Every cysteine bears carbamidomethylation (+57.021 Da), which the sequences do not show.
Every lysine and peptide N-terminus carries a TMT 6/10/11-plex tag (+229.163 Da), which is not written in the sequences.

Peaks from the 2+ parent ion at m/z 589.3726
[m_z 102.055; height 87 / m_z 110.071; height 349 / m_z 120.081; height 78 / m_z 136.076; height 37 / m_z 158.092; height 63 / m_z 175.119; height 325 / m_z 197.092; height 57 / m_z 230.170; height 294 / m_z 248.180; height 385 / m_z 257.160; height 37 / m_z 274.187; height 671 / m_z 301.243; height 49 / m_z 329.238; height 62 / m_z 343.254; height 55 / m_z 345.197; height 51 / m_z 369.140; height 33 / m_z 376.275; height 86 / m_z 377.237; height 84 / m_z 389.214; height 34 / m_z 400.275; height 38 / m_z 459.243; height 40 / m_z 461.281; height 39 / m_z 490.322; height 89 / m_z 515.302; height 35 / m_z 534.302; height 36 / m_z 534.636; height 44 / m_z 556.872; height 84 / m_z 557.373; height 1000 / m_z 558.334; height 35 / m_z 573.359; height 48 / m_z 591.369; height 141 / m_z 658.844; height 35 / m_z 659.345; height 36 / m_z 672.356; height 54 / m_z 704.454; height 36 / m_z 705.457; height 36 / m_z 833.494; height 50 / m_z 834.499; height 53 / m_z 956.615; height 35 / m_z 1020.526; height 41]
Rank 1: VALAM(+15.99)AK (prob. 90%)
Modifications: oxidation on M5
Formula: C47[13C]8H98N10[15N]2O13S
Monoisotopic mass: 1176.7306 Da
Precursor mass error: +0.0 ppm
Intensity explained: 32%
Cleavages seen: 3 of 6
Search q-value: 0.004
Source protein: Response regulator (DQK91_20155, A0A6P1ZEZ2)
Organism: Oceanidesulfovibrio marinus
Measured neutral mass: 1176.731 Da
Residues the ladder does not order: L3-A6
Annotation:
* 376.275 = y1+
* 329.238 = b1+
* 400.275 = b2+
* 301.243 = a1+
* 557.373 = precursor-CH4SO++
* 230.170 = intact tag

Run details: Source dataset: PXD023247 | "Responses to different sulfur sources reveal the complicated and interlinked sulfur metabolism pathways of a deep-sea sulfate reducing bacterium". Sample source (organism): Oceanidesulfovibrio marinus. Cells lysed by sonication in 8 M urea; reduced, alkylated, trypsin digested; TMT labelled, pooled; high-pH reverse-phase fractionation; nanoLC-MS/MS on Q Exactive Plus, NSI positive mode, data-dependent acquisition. The sample was digested using trypsin. Fragmentation by HCD; spectra measured on Q Exactive Plus.